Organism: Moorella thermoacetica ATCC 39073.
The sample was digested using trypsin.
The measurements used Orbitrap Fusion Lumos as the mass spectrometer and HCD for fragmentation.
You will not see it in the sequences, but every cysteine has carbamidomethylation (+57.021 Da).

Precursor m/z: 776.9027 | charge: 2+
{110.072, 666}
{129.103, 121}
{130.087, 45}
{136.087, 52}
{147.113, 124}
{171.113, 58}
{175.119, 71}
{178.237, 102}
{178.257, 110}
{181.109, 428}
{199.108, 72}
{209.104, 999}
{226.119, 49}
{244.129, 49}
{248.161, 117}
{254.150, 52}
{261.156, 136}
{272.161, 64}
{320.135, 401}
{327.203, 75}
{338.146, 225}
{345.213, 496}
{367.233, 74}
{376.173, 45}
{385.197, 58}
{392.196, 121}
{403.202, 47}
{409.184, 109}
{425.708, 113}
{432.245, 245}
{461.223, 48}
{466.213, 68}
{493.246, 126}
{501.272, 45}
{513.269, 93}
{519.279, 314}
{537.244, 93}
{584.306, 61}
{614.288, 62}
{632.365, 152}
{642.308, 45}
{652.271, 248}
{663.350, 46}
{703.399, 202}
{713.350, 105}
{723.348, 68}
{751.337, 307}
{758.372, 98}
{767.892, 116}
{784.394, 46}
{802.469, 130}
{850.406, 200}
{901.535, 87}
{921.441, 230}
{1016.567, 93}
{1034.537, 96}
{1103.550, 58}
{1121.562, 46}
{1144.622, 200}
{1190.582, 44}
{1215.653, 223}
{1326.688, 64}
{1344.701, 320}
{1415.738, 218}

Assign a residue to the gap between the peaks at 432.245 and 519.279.
Here the gap is 87.034, a match for serine (S) with its residue mass of 87.032.

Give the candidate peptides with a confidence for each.
HAEAGADVVAISSPTK
How sure: confident, 99%

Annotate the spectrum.
209.104 is b2, 110.072 is imm(H), 345.213 is y3, 181.109 is a2, 320.135 is b3-H2O, 1344.701 is y14, 519.279 is y5, 751.337 is b8, 652.271 is b7, 432.245 is y4, 921.441 is b10, 338.146 is b3, 1215.653 is y13, 1415.738 is y15, 703.399 is y7, 1144.622 is y12, 850.406 is b9, 632.365 is y6, 802.469 is y8, 147.113 is y1, 129.103 is y1-H2O, 248.161 is y2, 767.892 is prec-H2O^2, 425.708 is b9^2, 409.184 is b4, 1034.537 is b11, 537.244 is b6, 1016.567 is y10, 901.535 is y9, 327.203 is y3-H2O, 199.108 is internal-PT, 723.348 is a8, 272.161 is internal-AIS, 1326.688 is y14-H2O, 171.113 is internal-VA, 1103.550 is b12-H2O, 254.150 is internal-AIS-H2O, 461.223 is b10^2, 1121.562 is b12, 501.272 is y5-H2O, 376.173 is b8^2, 130.087 is y1-NH3, 1190.582 is b13-H2O